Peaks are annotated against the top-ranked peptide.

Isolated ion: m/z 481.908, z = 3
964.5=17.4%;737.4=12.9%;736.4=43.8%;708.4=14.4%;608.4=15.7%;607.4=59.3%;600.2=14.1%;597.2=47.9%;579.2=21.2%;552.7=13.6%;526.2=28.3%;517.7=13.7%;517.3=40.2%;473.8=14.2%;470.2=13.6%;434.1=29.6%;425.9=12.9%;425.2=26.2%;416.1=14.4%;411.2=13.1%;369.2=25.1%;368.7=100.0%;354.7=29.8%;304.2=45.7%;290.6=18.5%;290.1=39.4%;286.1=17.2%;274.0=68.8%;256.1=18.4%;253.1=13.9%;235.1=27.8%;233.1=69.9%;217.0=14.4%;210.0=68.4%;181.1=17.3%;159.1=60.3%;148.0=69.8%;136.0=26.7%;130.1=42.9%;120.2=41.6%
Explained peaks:
y1	148.0
y2	235.1
y7	708.4
b4	470.2
b5	607.4
b5++	304.2
b6	736.4
b6++	368.7
b7++	425.2
b8	964.5
b9++	526.2
y1-H2O	130.1
y2-H2O	217.0
b2-NH3	253.1
b8-H2O++	473.8
b9-H2O++	517.3
b10-H2O++	552.7
b5 13C	608.4
b6 13C	737.4
Candidate sequences:
1. IRISHELDSASSE - 99%
Modified residues: none
Chemical formula: C59H98N18O24
Monoisotopic mass: 1442.7001 Da
Intensity explained: 48%
Backbone bonds with an ion: 8 of 12
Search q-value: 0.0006
Neutral mass: 1442.702 Da
Specificity: one end was not made by the enzyme

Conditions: The proteins had been digested by trypsin. MS2 fragmentation method: HCD. Fragment tolerance: 0.5 m/z.